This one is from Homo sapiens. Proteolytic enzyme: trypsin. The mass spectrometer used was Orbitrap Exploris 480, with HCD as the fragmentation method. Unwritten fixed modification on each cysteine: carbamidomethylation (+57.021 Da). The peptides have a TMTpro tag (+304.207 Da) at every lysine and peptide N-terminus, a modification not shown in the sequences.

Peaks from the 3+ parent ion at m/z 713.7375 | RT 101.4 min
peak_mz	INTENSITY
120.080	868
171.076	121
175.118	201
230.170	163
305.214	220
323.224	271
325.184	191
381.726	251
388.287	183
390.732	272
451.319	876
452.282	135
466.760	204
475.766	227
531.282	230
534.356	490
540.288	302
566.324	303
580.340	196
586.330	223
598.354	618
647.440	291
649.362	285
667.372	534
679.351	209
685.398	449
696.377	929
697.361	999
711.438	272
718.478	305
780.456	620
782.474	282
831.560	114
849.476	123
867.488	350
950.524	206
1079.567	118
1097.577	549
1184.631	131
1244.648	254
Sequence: FQSISTEFLALM(+15.99)K
Confidence: confident
PTMs: oxidation on M12; Elemental formula: C86[13C]14H161N17[15N]4O27S; Calculated monoisotopic mass: 2138.1943 Da; Intensity explained: 57%; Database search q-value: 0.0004; Protein: Cytoplasmic dynein 1 heavy chain 1 (DYNC1H1, Q14204); Protein positions: 1568-1580; Organism: Homo sapiens
Marked peaks: 120.08 = imm(F) | 305.21 = whole tag | 451.32 = y(1) | 452.28 = b(1) | 534.36 = y(2)-CH4SO | 580.34 = b(2) | 598.35 = y(2) | 647.44 = y(3)-CH4SO | 649.36 = b(3)-H2O | 667.37 = b(3) | 711.44 = y(3) | 718.48 = y(4)-CH4SO | 780.46 = b(4) | 782.47 = y(4) | 831.56 = y(5)-CH4SO | 849.48 = b(5)-H2O | 867.49 = b(5) | 950.52 = b(6)-H2O | 1079.57 = b(7)-H2O | 1097.58 = b(7) | 1244.65 = b(8)